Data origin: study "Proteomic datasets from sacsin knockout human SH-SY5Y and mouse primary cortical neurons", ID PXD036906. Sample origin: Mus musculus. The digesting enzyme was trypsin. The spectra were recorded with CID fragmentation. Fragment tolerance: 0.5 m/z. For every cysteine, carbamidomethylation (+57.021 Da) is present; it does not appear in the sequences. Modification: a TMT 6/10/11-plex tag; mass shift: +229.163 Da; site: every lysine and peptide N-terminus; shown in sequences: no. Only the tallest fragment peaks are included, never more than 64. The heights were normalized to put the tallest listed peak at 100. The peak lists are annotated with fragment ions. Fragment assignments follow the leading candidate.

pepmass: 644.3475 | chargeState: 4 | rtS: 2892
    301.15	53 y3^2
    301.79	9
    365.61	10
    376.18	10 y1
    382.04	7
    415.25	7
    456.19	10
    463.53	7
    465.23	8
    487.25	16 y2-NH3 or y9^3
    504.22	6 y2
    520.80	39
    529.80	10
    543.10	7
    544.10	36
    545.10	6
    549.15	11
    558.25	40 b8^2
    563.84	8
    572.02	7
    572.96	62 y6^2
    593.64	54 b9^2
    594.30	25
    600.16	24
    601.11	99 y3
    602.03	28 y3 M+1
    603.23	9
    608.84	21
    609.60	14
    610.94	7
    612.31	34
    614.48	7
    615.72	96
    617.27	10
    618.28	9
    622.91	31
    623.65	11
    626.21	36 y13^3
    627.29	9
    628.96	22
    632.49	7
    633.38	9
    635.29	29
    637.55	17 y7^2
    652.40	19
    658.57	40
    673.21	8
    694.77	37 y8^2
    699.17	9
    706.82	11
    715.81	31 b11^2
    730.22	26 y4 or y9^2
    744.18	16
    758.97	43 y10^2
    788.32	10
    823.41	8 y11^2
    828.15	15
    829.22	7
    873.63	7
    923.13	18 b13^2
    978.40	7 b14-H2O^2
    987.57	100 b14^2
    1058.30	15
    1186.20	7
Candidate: LPQMETEGADEGKEPQK - confident, 99%
Mods: only the fixed ones; Theoretical neutral mass: 2573.3616 Da; Precursor mass error: -0.3 ppm; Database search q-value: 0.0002; Protein: E3 ubiquitin-protein ligase UBR4 (Ubr4, A2AN08); Organism: Mus musculus; Residues whose order the peaks leave open: L1-M4, E5-T6, G12-K13